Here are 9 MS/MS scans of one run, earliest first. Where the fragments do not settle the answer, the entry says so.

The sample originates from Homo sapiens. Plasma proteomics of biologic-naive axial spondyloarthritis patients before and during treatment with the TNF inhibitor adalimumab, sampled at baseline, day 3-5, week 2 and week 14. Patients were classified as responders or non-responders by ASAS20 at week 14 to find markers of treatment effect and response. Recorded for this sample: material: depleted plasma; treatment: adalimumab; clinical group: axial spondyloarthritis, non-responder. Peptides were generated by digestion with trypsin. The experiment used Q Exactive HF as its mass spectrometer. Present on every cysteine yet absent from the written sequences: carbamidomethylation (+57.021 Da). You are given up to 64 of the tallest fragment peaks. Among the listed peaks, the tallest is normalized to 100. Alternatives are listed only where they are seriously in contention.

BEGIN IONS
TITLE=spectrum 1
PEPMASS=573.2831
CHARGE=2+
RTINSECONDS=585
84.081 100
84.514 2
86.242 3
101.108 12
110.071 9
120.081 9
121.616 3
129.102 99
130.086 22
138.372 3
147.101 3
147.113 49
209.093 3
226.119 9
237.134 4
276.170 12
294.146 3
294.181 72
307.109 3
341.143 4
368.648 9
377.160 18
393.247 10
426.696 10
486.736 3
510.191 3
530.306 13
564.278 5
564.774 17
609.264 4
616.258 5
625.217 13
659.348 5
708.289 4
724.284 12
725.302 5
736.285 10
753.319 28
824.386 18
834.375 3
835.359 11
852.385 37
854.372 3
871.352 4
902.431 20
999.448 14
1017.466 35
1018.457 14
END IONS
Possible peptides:
1) KDNEQ(deam)HVFK, 0.98
Bond coverage: 7 of 8
Order not shown by the fragments: N3-E4
What each peak is: 84.081 (imm(K-NH3)), 101.108 (a(1)), 110.071 (imm(H)), 120.081 (imm(F)), 129.102 (y(1)-H2O), 130.086 (y(1)-NH3), 147.113 (y(1)), 226.119 (b(2)-H2O), 237.134 (int HV), 276.170 (y(2)-H2O), 294.181 (y(2)), 341.143 (b(3)-NH3), 368.648 (b(6)-NH3^2+), 377.160 (b(6)^2+), 393.247 (y(3)), 426.696 (b(7)^2+), 510.191 (int NEQ(deam)H), 530.306 (y(4)), 564.278 (parent-H2O^2+), 564.774 (parent-NH3^2+), 616.258 (b(5)), 659.348 (y(5)), 736.285 (b(6)-NH3), 753.319 (b(6)), 824.386 (a(7)), 834.375 (b(7)-H2O), 835.359 (b(7)-NH3), 852.385 (b(7)), 902.431 (y(7)), 999.448 (b(8)), 1017.466 (y(8))

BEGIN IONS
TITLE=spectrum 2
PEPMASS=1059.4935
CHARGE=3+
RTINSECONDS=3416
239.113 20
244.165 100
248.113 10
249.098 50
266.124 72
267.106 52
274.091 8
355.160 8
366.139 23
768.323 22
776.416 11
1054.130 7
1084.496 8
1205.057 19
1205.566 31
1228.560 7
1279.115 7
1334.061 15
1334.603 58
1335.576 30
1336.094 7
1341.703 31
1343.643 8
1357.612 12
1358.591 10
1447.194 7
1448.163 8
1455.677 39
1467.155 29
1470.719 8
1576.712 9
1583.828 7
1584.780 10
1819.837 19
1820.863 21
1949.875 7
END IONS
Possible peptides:
1) HQ(deam)PQEFPTYVEPTNDEICEAFRKDPK, 0.30
2) HQPQ(deam)EFPTYVEPTNDEICEAFRKDPK, 0.25
3) anything else, 0.45
The site of the modification is ambiguous.
What each peak is for the leading candidate: 239.113 (a(2)), 244.165 (y(2)), 249.098 (b(2)-H2O), 267.106 (b(2)), 355.160 (int Q(deam)PQ), 768.323 (b(6)), 1205.057 (y(20)^2+), 1205.566 (y(20)^2+ isotope), 1228.560 (b(10)), 1334.603 (y(22)-NH3^2+), 1357.612 (b(11)), 1447.194 (y(24)-NH3^2+), 1455.677 (y(24)^2+), 1467.155 (b(24)^2+), 1819.837 (y(15))

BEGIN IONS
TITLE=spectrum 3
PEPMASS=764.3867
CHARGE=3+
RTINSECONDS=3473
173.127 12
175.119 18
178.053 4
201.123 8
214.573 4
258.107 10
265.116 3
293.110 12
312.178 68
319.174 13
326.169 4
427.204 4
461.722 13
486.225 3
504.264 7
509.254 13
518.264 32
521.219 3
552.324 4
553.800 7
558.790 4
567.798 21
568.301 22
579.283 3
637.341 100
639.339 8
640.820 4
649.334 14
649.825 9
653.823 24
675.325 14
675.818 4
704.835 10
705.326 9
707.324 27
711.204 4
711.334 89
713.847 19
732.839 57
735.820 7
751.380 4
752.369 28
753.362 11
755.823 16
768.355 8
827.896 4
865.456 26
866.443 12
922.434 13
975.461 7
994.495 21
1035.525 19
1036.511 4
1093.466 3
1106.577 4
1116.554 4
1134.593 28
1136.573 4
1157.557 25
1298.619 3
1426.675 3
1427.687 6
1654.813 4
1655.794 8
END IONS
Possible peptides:
1) EGAIHREELVYELN(deam)PLDHR, 0.99
Bond coverage: 11 of 18
Order not shown by the fragments: E1-A3, I4-E8, P15-L16
What each peak is: 175.119 (y(1)), 258.107 (b(3)), 312.178 (y(2)), 319.174 (y(5)^2+), 326.169 (int LN(deam)P), 427.204 (y(3)), 461.722 (b(8)^2+), 509.254 (b(9)-H2O^2+), 518.264 (b(9)^2+), 558.790 (b(10)-H2O^2+), 567.798 (b(10)^2+), 568.301 (b(10)^2+ isotope), 579.283 (y(9)^2+), 637.341 (y(5)), 640.820 (b(11)-NH3^2+), 649.334 (b(11)^2+), 713.847 (b(12)^2+), 752.369 (y(6)), 865.456 (y(7)), 922.434 (b(8)), 994.495 (y(8)), 1035.525 (b(9)), 1134.593 (b(10)), 1157.557 (y(9)), 1654.813 (b(14))

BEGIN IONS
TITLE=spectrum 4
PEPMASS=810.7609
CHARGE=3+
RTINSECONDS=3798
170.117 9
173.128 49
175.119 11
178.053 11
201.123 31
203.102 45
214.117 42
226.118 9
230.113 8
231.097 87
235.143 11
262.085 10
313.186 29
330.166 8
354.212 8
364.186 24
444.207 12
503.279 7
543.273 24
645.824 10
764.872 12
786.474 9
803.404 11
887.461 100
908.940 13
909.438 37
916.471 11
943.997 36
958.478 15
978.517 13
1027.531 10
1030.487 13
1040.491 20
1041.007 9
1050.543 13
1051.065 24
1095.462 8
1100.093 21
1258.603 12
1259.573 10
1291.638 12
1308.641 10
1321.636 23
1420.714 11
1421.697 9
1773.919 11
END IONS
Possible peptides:
1) TEVNVLPGAKVQ(deam)FELHYQEVK via the M+1 peak, 0.90
Bond coverage: 10 of 20
Order not shown by the fragments: T1-E2, P7-K10, Q12-E14, H16-Y17, Q18-K21
What each peak is: 203.102 (a(2)), 214.117 (int VN), 226.118 (int PGA), 231.097 (b(2)), 313.186 (int VNV), 330.166 (b(3)), 354.212 (int PGAK), 444.207 (b(4)), 503.279 (y(4)), 543.273 (b(5)), 803.404 (y(6)), 887.461 (y(15)^2+), 916.471 (y(7)), 943.997 (y(16)^2+), 1027.531 (y(8)-H2O), 1050.543 (y(18)^2+), 1100.093 (y(19)^2+), 1321.636 (y(10)), 1420.714 (y(11)), 1773.919 (y(15))

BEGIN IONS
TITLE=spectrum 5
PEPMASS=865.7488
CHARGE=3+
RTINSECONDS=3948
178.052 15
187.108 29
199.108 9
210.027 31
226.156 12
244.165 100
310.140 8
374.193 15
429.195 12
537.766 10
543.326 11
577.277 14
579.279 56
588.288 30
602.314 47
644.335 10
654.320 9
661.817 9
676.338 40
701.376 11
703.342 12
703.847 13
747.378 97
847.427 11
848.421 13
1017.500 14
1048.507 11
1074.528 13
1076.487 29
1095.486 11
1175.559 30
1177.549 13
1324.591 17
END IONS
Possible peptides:
1) VSYDLGSGMASVVSNQNHNDGKWK via the M+2 peak, 0.35
2) anything else, 0.65
What each peak is: 187.108 (b(2)), 374.193 (y(6)^2+), 747.378 (y(6))

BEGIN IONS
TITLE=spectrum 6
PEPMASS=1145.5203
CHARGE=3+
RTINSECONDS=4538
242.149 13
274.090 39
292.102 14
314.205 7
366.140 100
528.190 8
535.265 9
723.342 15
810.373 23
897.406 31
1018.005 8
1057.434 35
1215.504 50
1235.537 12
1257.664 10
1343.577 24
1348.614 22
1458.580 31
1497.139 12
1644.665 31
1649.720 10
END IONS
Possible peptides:
1) SLLQPN(deam)KFGGTICSGDIWDQASCSSSTTCVR via the M+1 peak, 0.70
2) SLLQ(deam)PNKFGGTICSGDIWDQASCSSSTTCVR via the M+1 peak, 0.15
What each peak is for the leading candidate: 242.149 (int LQ), 314.205 (b(3)), 535.265 (y(4)), 723.342 (y(6)), 810.373 (y(7)), 897.406 (y(8)), 1057.434 (y(9)), 1215.504 (y(11)), 1257.664 (b(12)), 1343.577 (y(12)), 1458.580 (y(13)), 1644.665 (y(14))

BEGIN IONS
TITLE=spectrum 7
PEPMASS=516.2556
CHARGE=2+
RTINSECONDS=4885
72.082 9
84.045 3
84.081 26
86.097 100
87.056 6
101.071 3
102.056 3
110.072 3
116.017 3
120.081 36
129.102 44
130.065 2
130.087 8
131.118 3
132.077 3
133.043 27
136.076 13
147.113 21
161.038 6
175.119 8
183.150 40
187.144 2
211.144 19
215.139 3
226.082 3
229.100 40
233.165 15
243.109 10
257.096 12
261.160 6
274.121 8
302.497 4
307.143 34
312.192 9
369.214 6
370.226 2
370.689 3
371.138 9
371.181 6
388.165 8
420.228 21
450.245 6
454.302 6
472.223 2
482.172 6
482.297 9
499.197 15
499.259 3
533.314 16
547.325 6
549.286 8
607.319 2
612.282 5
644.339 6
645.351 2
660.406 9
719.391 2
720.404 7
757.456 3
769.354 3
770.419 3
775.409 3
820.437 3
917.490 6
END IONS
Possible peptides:
1) CINQ(-nh3)LLCK, 0.70
2) CIN(-nh3)QLLCK, 0.05
3) anything else, 0.25
The site of the modification is ambiguous.
What each peak is for the leading candidate: 84.081 (imm(K-NH3)), 86.097 (imm(L/I)), 87.056 (imm(N)), 129.102 (y(1)-H2O), 130.087 (y(1)-NH3), 133.043 (a(1)), 147.113 (y(1)), 226.082 (int NQ(-nh3)), 274.121 (b(2)), 307.143 (y(2)), 371.138 (b(3)-NH3), 371.181 (y(6)-NH3^2+), 388.165 (b(3)), 420.228 (y(3)), 482.172 (b(4)-NH3), 499.197 (b(4)), 533.314 (y(4)), 612.282 (b(5)), 644.339 (y(5))

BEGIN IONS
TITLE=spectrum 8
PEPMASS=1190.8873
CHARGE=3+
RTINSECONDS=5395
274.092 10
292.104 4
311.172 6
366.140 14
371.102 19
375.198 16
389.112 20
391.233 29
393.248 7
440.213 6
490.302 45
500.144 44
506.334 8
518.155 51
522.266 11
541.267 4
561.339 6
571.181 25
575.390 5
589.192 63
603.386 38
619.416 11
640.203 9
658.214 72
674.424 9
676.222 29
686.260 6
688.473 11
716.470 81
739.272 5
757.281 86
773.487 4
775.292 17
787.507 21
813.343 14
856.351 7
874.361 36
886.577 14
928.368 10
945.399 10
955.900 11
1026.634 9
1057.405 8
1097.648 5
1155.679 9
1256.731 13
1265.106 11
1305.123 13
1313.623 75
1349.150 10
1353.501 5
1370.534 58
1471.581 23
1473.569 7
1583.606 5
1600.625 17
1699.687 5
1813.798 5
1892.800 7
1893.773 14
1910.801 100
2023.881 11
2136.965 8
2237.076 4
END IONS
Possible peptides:
1) CSGTEASVVAPPPVVLLPD(-h2o)VETPSEEDCMFGNGK, 0.35
2) anything else, 0.65
What each peak is: 375.198 (y(4)), 522.266 (y(5)), 813.343 (y(7)), 928.368 (y(8)), 1057.405 (y(9)), 1305.123 (y(24)^2+), 1353.501 (y(12)-NH3), 1370.534 (y(12)), 1471.581 (y(13)), 1583.606 (y(14)-NH3), 1600.625 (y(14)), 1699.687 (y(15)), 1893.773 (y(17))

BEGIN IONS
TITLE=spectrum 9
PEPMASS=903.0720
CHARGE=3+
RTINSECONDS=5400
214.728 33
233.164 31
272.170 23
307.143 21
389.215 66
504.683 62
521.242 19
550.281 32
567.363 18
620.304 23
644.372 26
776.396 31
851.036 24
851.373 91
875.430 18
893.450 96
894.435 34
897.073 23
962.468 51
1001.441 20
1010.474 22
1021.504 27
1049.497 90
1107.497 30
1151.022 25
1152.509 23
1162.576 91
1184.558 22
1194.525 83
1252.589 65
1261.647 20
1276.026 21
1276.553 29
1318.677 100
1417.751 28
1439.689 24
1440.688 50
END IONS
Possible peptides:
1) GVYSSDVFDIFPGTYQTLEMFPR + a calcium ion in place of two protons (+37.947 Da) (site open), 0.40
2) anything else, 0.60
What each peak is: 272.170 (y(2)), 521.242 (int LEMF), 550.281 (y(4)), 851.036 (y(21)^3+), 875.430 (y(7)-H2O), 893.450 (y(7)), 897.073 (parent-H2O^3+), 1021.504 (y(8)), 1107.497 (y(18)^2+), 1151.022 (y(19)^2+), 1184.558 (y(9)), 1194.525 (y(20)^2+), 1439.689 (y(12))